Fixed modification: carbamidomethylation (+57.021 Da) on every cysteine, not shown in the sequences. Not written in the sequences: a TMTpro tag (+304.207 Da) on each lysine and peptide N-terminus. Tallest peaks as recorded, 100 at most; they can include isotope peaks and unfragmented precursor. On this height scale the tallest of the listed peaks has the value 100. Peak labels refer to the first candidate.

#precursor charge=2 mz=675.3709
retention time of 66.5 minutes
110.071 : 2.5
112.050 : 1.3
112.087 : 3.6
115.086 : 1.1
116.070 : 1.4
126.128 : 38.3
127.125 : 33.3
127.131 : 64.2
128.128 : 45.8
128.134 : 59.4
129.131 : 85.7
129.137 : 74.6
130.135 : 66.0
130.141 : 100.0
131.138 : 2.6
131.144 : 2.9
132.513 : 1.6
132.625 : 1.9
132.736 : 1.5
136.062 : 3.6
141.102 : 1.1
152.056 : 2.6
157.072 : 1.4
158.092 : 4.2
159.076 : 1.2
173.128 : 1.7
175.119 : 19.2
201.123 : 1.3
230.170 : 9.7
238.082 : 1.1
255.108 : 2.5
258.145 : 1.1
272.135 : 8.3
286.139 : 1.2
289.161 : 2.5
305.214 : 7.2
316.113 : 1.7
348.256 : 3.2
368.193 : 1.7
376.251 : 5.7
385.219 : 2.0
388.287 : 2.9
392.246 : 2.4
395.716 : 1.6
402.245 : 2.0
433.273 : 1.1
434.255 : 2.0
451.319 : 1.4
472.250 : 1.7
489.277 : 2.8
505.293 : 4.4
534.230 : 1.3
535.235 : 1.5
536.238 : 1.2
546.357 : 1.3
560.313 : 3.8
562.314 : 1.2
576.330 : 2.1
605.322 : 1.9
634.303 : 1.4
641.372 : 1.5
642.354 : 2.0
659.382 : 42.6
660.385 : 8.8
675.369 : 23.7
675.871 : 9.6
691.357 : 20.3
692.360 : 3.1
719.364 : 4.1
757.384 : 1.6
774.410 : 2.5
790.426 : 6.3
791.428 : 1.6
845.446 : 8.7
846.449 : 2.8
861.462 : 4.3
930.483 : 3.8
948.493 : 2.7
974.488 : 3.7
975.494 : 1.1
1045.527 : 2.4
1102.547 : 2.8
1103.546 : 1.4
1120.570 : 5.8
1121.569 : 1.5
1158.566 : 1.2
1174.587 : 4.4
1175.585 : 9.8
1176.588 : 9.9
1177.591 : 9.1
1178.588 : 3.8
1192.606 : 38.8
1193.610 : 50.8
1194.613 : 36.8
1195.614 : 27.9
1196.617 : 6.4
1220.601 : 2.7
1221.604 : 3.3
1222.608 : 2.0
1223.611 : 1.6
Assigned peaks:
175.119: y(1)
289.161: y(2)
402.245: y(3)
489.277: y(4)
560.313: y(5)
659.382: y(6)
774.410: y(7)
845.446: y(8)
974.488: y(9)
376.251: b(1)
505.293: b(2)
576.330: b(3)
691.357: b(4)
790.426: b(5)
861.462: b(6)
948.493: b(7)
158.092: y(1)-NH3
272.135: y(2)-NH3
385.219: y(3)-NH3
472.250: y(4)-NH3
641.372: y(6)-H2O
642.354: y(6)-NH3
757.384: y(7)-NH3
930.483: b(7)-H2O
348.256: a(1)
675.369: parent(2+)
159.076: internal AS
173.128: internal SL-CO
201.123: internal SL
258.145: internal VAS
286.139: internal ADV
316.113: internal EAD
112.087: imm. R-NH3
305.214: intact tag
126.128: tag reporter
127.125: tag reporter
127.131: tag reporter
128.128: tag reporter
128.134: tag reporter
129.131: tag reporter
129.137: tag reporter
130.135: tag reporter
130.141: tag reporter
131.138: tag reporter
131.144: tag reporter
660.385: y(6) M+1
675.871: parent(2+) M+1
692.360: b(4) M+1
791.428: b(5) M+1
846.449: y(8) M+1
975.494: y(9) M+1
Top hit: AEADVASLNR
Reliability: very high
Other candidates: none
Modifications: only the fixed ones
Chemical formula: C50[13C]7H97N15[15N]2O20
Monoisotopic mass: 1348.7271 Da
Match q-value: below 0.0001
Precursor neutral mass: 1348.727 Da
Order not shown by the fragments: none

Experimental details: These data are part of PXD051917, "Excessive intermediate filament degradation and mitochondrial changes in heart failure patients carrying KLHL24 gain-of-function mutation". The biological material was derived from Homo sapiens. The proteins had been digested by trypsin. Mass spectrometer: Orbitrap Exploris 480. Fragmentation method: HCD.